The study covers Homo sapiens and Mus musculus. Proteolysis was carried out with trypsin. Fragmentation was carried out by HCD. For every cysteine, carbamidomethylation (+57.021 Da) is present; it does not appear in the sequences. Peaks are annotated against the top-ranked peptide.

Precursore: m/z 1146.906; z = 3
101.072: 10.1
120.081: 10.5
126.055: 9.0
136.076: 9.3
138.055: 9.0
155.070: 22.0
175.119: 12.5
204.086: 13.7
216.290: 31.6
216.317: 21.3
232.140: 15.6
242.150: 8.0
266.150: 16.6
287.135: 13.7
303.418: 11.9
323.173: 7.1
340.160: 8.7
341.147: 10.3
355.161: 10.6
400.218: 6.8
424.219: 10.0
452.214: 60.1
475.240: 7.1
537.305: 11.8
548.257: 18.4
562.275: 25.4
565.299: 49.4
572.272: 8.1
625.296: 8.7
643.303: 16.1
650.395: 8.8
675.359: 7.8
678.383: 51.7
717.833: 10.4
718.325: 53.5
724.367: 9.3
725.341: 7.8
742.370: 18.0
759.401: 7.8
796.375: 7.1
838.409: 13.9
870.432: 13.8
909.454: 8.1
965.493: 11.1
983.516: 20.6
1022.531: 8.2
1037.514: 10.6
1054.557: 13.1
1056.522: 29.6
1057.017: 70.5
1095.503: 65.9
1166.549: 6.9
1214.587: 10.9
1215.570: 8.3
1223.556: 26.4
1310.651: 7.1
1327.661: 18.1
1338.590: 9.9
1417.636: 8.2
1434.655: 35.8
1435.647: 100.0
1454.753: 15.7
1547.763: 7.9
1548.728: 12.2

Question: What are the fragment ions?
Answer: 1057.017: y20^2+i, 1095.503: y9, 452.214: int PPAGE, 565.299: int PPAGEI, 1434.655: y13, 1056.522: y20^2, 1223.556: y11, 562.275: y5, 983.516: b10, 548.257: y9^2, 1327.661: b13, 742.370: b8, 266.150: int PPA, 643.303: b7, 232.140: y2, 838.409: y7, 870.432: b9, 287.135: b3, 1054.557: b11, 175.119: y1, 965.493: b10-H2O, 1214.587: b12, 1037.514: b11-NH3, 355.161: int PAGE, 717.833: y13^2, 101.072: immonium Q, 136.076: immonium Y, 724.367: b8-H2O, 340.160: int PNGA, 625.296: b7-H2O, 1417.636: y13-NH3, 572.272: b6, 242.150: int QL, 1547.763: y14, 675.359: y6, 725.341: b8-NH3, 323.173: int PPAG, 475.240: y4, 1310.651: b13-NH3, 1166.549: y10, 400.218: b4

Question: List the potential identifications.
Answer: SAQLGDAVQLACLPPAGEILPNGAPCYISGWGR, 99%

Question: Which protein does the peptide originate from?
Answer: Chymotrypsin-like elastase family member 3B (Cela3b, Q9CQ52, Mus musculus), residues 131 to 163; it is shared, with other genes numbering 1.

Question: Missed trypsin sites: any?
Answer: None present.